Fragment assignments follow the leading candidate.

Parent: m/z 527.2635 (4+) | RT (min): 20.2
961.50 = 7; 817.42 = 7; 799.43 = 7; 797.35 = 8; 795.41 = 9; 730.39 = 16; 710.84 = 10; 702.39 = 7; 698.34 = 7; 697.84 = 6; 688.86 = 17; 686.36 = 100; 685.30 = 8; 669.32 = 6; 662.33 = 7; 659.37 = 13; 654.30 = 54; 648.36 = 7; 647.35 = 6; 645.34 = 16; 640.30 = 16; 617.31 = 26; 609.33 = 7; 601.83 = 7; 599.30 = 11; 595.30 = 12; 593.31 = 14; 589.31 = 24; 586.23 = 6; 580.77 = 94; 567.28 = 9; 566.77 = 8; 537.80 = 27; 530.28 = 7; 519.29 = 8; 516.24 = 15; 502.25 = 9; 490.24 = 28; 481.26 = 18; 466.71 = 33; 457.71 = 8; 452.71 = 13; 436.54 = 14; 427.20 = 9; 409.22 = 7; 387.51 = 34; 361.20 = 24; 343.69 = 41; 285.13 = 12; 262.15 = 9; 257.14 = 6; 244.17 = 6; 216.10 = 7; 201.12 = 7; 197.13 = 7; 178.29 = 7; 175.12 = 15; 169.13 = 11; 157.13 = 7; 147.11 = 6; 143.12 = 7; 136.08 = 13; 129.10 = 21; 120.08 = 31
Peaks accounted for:
mz,ion
686.36,y5
580.77,b10++
654.30,b11++
343.69,y5++
387.51,b10+++
466.71,b8++
120.08,imm. F
490.24,y3
589.31,y4
361.20,y2
175.12,y1
516.24,b9++
436.54,b11+++
285.13,b2
169.13,PV-CO internal
710.84,b12++
457.71,b8-H2O++
409.22,ATHV internal
197.13,PV internal
257.14,a2
647.35,y10-H2O++
Candidate sequences:
* HFSNHATHVEFLPVEWR, probability 99%
Formula: C98H136N28O25
Error: +0.8 ppm
Cleavages seen: 10 of 16
Source protein: Phospholipase DDHD1 (Ddhd1, Q80YA3)
Organism: Mus musculus
Measured neutral mass: 2105.025 Da
Residues the ladder does not order: H1-F2, S3-H8

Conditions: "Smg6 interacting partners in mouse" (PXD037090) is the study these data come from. The sample originates from Mus musculus. The sample: material: chromatoid body from testis; genotype: control (Smg6 floxed, Ngn3-Cre negative); extract: DDX4 immunoprecipitation (chromatoid body isolation). The proteins had been digested by trypsin. Recorded with HCD fragmentation (instrument: LTQ Orbitrap Elite).